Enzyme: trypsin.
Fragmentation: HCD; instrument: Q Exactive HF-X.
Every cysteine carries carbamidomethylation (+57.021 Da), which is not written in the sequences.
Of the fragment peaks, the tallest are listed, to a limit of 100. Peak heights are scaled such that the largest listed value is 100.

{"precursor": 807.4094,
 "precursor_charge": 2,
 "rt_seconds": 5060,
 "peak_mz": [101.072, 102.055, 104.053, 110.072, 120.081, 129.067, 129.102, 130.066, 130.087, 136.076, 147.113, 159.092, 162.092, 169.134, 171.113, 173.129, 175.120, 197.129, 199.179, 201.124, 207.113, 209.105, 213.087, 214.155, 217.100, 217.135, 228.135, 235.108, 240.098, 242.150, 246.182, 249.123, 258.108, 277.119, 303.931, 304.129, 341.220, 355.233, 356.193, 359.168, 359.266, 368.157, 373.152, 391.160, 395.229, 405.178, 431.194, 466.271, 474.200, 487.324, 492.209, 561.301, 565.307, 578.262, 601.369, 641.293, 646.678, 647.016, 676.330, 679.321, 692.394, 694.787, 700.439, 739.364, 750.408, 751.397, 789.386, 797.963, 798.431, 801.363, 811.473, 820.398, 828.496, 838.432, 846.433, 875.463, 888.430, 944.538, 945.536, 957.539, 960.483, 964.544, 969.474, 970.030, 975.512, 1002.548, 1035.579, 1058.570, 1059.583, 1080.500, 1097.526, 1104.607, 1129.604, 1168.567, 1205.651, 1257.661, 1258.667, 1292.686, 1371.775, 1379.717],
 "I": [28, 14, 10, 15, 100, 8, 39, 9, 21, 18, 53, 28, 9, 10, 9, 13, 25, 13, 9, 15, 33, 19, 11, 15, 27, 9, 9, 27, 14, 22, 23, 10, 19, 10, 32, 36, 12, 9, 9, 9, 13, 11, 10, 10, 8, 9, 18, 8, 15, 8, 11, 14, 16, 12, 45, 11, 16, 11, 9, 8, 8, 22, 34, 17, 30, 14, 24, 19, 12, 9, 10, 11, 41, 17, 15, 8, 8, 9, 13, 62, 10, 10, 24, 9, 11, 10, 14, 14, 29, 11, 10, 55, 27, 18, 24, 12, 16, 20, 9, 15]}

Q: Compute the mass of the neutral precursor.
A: It comes to 1612.804 Da, via (m/z − 1.00728) × 2.

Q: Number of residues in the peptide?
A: The peptide is 14 residues long.

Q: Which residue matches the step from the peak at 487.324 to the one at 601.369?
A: A gap of 114.045 fits asparagine (N), residue mass 114.043.

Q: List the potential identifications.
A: FSSSTFEQVNQLVK 0.99

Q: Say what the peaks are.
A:
imm(F) 120.081
y8+ 957.539
y9+ 1104.607
y1+ 147.113
y5+ 601.369
y7+ 828.496
y1-H2O+ 129.102
b3-H2O+ 304.129
y6+ 700.439
a2+ 207.113
imm(Q) 101.072
b2-H2O+ 217.100
b2+ 235.108
y10+ 1205.651
y2+ 246.182
y1-NH3+ 130.087
y11+ 1292.686
y12+ 1379.717
imm(E) 102.055
y3+ 359.266
int. QLV 341.220
b5-H2O+ 492.209
y7-NH3+ 811.473
b4-H2O+ 391.160
int. FEQ 405.178
int. NQL 356.193
y4+ 487.324

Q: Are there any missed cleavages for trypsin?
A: No missed cleavages.

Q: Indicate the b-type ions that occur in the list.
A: b2.

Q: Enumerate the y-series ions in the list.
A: y1, y2, y3, y4, y5, y6, y7, y8, y9, y10, y11 and y12.